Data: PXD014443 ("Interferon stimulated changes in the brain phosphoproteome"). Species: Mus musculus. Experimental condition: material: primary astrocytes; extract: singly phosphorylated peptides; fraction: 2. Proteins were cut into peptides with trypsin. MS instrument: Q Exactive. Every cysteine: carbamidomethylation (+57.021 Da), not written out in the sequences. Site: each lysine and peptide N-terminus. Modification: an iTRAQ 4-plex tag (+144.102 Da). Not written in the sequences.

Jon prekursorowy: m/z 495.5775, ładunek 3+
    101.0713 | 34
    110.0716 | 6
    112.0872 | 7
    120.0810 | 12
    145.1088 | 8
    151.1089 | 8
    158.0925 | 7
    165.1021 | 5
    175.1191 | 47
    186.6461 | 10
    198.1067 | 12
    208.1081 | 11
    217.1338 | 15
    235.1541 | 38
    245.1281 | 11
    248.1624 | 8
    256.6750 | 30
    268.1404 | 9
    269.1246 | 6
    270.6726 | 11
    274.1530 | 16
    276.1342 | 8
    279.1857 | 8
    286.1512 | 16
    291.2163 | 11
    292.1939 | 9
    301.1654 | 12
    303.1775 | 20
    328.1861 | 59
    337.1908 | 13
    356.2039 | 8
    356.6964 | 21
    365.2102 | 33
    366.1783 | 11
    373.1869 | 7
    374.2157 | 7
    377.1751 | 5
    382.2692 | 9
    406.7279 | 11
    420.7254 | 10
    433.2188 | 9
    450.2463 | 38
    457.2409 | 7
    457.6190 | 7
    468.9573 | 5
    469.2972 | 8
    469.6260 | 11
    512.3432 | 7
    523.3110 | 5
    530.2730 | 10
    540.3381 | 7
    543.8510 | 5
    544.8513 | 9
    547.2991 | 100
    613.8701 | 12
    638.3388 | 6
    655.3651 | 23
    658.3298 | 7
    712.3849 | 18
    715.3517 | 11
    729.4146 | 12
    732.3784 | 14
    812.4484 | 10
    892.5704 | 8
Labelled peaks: {"y1": 175.1191, "y2": 303.1775, "y3": 450.2463, "y4": 547.2991, "y4++": 274.1530, "y6": 732.3784, "b1++": 151.1089, "b5++": 377.1751, "y1-NH3": 158.0925, "y2-NH3": 286.1512, "y3-NH3": 433.2188, "y4-NH3": 530.2730, "y5-NH3": 658.3298, "y6-NH3": 715.3517, "b2-H2O": 382.2692, "b3-H3PO4": 469.2972, "b3-H3PO4++": 235.1541, "b4-H3PO4": 540.3381, "b4-H3PO4++": 270.6726, "b5-H3PO4": 655.3651, "b5-H3PO4++": 328.1861, "b6-H3PO4": 712.3849, "b6-H3PO4++": 356.6964, "b7-H3PO4++": 420.7254, "PF-CO internal": 217.1338, "PF internal": 245.1281, "FQ internal": 276.1342, "QPF internal": 373.1869, "imm Q": 101.0713, "imm R-NH3": 112.0872, "imm F": 120.0810, "intact tag": 145.1088}
Likeliest peptide: RVS(ph)ADGQPFQR - 0.99
Molecular formula: C57[13C]3H98N20[15N]O21P; Calculated mass: 1483.7055 Da; Intensity explained: 66%; Bond coverage: 6 of 10; Protein match: E3 ubiquitin-protein ligase MIB2 (Mib2, Q8R516); Location: 249-259; Species: Mus musculus